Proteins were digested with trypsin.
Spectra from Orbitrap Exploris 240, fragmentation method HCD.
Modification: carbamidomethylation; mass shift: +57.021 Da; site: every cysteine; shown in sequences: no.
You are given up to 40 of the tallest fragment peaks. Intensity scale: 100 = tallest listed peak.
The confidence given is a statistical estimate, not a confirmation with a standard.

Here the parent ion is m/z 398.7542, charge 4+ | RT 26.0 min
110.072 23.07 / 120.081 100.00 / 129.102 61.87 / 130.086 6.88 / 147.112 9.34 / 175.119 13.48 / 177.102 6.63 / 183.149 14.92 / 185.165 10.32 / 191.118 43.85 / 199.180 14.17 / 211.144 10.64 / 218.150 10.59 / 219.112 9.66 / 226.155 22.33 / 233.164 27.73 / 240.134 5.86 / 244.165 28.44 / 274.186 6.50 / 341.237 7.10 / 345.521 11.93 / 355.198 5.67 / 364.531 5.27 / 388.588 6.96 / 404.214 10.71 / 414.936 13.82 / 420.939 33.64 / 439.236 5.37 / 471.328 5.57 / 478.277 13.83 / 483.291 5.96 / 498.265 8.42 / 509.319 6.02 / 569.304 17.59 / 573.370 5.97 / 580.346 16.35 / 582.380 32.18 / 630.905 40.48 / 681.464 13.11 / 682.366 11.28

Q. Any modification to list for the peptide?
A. Negative.

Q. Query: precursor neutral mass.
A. The value is 1590.988 Da, the product of (m/z − 1.00728) and 4.

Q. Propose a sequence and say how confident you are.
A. AFIPPKEKPIVKPK
Probability: 0.99

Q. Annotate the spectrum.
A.
120.081,immonium F
129.102,y1-H2O
191.118,a2
630.905,y11^2
420.939,y11^3
582.380,y10^2
244.165,y2
226.155,y2-H2O
580.346,internal PPKEK
183.149,internal IP-CO
681.464,y6
211.144,internal IP
219.112,b2
147.112,y1
341.237,y6^2
388.588,y10^3
130.086,y1-NH3
573.370,y10-H2O^2
483.291,internal PKEK
355.198,internal PKE
471.328,y4

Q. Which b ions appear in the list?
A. b2.

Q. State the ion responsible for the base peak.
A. The ion observed at m/z 120.081 is immonium F. It represents the immonium ion of phenylalanine.

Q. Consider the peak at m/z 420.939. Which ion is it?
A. The peak at m/z 420.939 is y11^3: the last 11 residues (PPKEKPIVKPK), charge 3+.